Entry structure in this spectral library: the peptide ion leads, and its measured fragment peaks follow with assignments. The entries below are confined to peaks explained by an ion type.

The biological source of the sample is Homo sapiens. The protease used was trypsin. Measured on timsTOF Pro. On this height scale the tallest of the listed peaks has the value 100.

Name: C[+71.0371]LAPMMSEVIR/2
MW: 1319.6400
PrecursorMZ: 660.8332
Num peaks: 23
260.144 32 a2
288.138 18 b2
359.176 28 b3
387.272 3 y3
431.177 3 int(APMM)
456.233 1 b4
473.228 2 y8-NH3++
481.745 13 y8++
516.315 4 y4
517.266 9 y9++
576.217 3 int(PMMSE)
586.317 1 y5-NH3
587.270 1 b5
603.346 16 y5
675.283 2 int(PMMSEV)
716.375 1 y6-H2O
718.315 2 b6
734.384 20 y6
865.429 17 y7
962.479 100 y8
1015.503 4 y9-H2O
1033.514 47 y9
1146.598 1 y10
Estimated confidence: almost certain

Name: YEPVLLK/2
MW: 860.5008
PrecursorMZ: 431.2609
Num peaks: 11
213.162 9 int(VL)
260.199 36 y2
265.121 100 a2
293.114 12 b2
310.215 86 int(PVL)
373.281 46 y3
423.295 31 int(PVLL)
472.351 48 y4
569.403 98 y5
680.431 24 y6-H2O
698.448 24 y6
Estimated confidence: almost certain